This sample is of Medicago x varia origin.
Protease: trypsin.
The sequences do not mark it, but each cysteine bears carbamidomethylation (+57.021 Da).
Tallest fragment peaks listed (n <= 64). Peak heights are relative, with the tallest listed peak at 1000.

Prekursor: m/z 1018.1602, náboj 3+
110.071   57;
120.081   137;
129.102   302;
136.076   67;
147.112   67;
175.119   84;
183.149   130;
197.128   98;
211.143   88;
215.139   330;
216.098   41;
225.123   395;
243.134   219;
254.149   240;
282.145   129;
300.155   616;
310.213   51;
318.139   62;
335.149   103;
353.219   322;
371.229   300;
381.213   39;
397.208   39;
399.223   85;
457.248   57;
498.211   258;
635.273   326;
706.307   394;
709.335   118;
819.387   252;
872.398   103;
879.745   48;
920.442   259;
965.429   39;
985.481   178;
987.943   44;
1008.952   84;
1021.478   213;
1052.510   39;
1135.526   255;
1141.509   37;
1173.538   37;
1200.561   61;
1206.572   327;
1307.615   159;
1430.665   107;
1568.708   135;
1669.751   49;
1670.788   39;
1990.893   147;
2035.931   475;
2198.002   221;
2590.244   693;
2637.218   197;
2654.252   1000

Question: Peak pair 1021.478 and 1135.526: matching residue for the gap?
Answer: With a residue mass of 114.043, asparagine (N) matches the gap of 114.048.

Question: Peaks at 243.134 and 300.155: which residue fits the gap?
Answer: Between the peaks lies a gap of 57.021, matching glycine (G), for which the residue mass is 57.021.

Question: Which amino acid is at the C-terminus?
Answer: R, that is, arginine.

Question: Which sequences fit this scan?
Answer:
* ELGVPIVM[+15.9949]HDYLTGGFTANTTLAHYCR: 98%

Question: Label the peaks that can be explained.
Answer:
175.119 → y1
335.149 → y2
498.211 → y3
635.273 → y4
318.139 → y4++
706.307 → y5
819.387 → y6
920.442 → y7
1021.478 → y8
1135.526 → y9
1206.572 → y10
1307.615 → y11
1568.708 → y14
1669.751 → y15
2198.002 → y19
2654.252 → y23
243.134 → b2
300.155 → b3
399.223 → b4
2590.244 → y23-CH4SO
2637.218 → y23-NH3
225.123 → b2-H2O
282.145 → b3-H2O
381.213 → b4-H2O
1430.665 → b26-H2O++
215.139 → a2
371.229 → a4
183.149 → internal PI-CO
197.128 → internal VP
211.143 → internal PI
216.098 → internal NT
254.149 → internal GVP
310.213 → internal VPI
457.248 → internal PIVM[+15.9949]
709.335 → internal PIVM[+15.9949]HD
110.071 → imm(H)
120.081 → imm(F)
136.076 → imm(Y)

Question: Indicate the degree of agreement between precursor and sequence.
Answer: Calculation gives m/z 1018.1600, hence an error of +0.2 ppm.

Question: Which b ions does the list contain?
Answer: b2, b3 and b4.